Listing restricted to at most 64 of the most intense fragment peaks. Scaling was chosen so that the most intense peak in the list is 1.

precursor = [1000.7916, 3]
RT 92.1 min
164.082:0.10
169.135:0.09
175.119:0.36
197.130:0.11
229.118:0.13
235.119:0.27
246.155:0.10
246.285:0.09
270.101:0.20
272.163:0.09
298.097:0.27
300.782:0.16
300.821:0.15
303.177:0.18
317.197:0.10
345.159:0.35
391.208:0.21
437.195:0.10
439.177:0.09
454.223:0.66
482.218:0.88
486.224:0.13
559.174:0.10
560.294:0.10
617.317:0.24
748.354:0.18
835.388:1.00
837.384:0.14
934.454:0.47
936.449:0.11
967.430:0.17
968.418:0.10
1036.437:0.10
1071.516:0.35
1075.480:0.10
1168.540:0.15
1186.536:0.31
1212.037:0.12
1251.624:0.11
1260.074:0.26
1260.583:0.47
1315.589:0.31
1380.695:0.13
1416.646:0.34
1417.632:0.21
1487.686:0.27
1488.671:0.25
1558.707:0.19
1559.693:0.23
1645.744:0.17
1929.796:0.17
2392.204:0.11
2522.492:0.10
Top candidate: ALC[Carbamidomethyl]HPSSVDSLSTSAATEDHVSMGGWAAR
Est. probability: 99%
PTMs: carbamidomethylation on C3
Formula: C124H194N38O45S2
Calculated mass: 2999.3502 Da
Matched intensity: 71%
Bond coverage: 18 of 28
Protein: Histidine ammonia-lyase (Hal, P21213)
Neutral mass: 2999.353 Da
Matched peaks:
175.12  y1
235.12  int(HP)
246.16  y2
270.10  int(C[Carbamidomethyl]H-CO)
298.10  int(C[Carbamidomethyl]H)
317.20  y3
345.16  b3
454.22  a4
482.22  b4
560.29  y5
617.32  y6
748.35  y7
835.39  y8
934.45  y9
967.43  b9
1036.44  b10-H2O
1071.52  y10
1168.54  y11-H2O
1186.54  y11
1212.04  b24-H2O++
1260.07  y25++
1260.58  y25++ isotope
1315.59  y12
1416.65  y13
1487.69  y14
1558.71  y15
1645.74  y16

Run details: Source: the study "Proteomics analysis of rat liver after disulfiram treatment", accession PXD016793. The sample material stems from Rattus norvegicus. Sample details: strain: Sprague-Dawley; material: liver; treatment: disulfiram; dose: 100 mg/kg body weight; medium: standard diet; time: 12 weeks. Proteolytic enzyme: trypsin. Fragmentation by HCD; spectra measured on Q Exactive.